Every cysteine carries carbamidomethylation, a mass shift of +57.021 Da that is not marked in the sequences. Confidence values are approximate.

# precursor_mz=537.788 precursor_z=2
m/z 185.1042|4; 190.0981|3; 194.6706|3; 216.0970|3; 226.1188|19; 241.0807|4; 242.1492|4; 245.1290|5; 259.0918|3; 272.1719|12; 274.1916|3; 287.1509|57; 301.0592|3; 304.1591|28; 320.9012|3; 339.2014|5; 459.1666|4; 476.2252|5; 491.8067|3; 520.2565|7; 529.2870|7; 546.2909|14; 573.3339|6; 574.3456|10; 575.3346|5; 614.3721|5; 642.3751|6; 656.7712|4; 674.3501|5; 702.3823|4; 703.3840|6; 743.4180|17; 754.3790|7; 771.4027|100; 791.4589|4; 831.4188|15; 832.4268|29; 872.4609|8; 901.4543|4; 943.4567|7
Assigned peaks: {"304.1591": "y2 +ER", "546.2909": "y4 +LE", "674.3501": "y5 +Q", "529.2870": "b4", "642.3751": "b5 +L", "771.4027": "b6 +E", "287.1509": "b2-NH3", "754.3790": "b6-NH3", "743.4180": "a6", "226.1188": "int(PQ)", "241.0807": "int(EE-H2O)", "242.1492": "int(QL)", "259.0918": "int(EE)", "339.2014": "int(PQL)"}
Leading candidate: FRPQLEER
Certainty: 99%
PTMs: none
Formula: C47H75N15O14
Backbone bonds with an ion: 4 of 7
Protein: Archaic translocase outer mitochondrial membrane 46 kDa subunit (LMXM_28_0930, E9AZQ9)
Protein positions: 367-374
Residues whose order the peaks leave open: F1-P3, E7-R8

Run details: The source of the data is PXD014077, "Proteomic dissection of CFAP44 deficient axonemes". The sample material stems from Leishmania mexicana MHOM/GT/2001/U1103. The study asks how loss of the axonemal protein CFAP44 changes the protein composition of the Leishmania mexicana flagellar axoneme. Flagellar skeletons were purified from CFAP44 knockout promastigotes and the parental Cas9 T7 line and compared by label-free quantitative proteomics. Conditions of this sample: strain: MHOM/GT/2001/U1103 Cas9 T7; material: flagellar skeletons (axonemes) of promastigotes; genotype: parental (Cas9 T7); extract: detergent- and salt-insoluble flagellar skeleton fraction. Peptides were produced with trypsin as the protease. Data were collected with HCD fragmentation on Q Exactive.